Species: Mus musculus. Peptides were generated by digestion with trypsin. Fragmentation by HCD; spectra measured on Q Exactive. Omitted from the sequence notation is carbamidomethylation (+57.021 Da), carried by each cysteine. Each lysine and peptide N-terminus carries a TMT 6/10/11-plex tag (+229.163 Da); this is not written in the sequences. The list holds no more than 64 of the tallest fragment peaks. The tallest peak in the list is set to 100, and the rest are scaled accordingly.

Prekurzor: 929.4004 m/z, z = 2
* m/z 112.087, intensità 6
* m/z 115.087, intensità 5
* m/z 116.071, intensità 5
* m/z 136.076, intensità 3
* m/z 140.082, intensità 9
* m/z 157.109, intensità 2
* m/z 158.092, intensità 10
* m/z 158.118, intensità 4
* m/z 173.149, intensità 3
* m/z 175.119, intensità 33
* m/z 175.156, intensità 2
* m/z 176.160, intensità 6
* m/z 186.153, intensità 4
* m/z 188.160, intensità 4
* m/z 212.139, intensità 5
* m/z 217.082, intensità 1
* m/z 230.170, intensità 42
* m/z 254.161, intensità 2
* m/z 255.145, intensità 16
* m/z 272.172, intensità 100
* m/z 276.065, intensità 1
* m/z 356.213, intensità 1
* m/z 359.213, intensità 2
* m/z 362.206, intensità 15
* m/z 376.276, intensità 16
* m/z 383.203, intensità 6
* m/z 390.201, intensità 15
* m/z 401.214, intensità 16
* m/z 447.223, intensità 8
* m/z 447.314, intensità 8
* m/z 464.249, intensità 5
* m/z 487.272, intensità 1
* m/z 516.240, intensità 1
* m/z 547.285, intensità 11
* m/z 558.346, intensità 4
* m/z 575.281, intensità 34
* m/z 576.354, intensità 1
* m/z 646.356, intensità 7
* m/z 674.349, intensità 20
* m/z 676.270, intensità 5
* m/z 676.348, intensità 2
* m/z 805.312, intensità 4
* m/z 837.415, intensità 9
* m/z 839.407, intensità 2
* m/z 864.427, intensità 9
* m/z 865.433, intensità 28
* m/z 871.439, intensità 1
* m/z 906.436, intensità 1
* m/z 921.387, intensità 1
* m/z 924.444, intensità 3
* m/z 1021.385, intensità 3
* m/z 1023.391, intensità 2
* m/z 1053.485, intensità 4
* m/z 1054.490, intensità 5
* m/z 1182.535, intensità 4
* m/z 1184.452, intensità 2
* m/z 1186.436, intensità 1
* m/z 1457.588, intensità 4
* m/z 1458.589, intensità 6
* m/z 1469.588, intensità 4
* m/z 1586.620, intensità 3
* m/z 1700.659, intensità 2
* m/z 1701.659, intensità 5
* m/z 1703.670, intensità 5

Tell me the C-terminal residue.
R, arginine.

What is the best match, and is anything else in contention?
CGQVYSEECDEPR, 0.99

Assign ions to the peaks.
175.119 (y1) | 272.172 (y2) | 401.214 (y3) | 516.240 (y4) | 676.270 (y5) | 805.312 (y6) | 1021.385 (y8) | 1184.452 (y9) | 390.201 (b1) | 447.223 (b2) | 575.281 (b3) | 674.349 (b4) | 837.415 (b5) | 924.444 (b6) | 1053.485 (b7) | 1182.535 (b8) | 1457.588 (b10) | 1586.620 (b11) | 157.109 (y1-H2O) | 158.092 (y1-NH3) | 254.161 (y2-H2O) | 255.145 (y2-NH3) | 383.203 (y3-H2O) | 906.436 (b6-H2O) | 362.206 (a1) | 547.285 (a3) | 646.356 (a4) | 217.082 (int SE) | 276.065 (int CD) | 112.087 (imm(R-NH3)) | 136.076 (imm(Y)) | 230.170 (whole tag) | 1054.490 (b7 M+1) | 1458.589 (b10 M+1)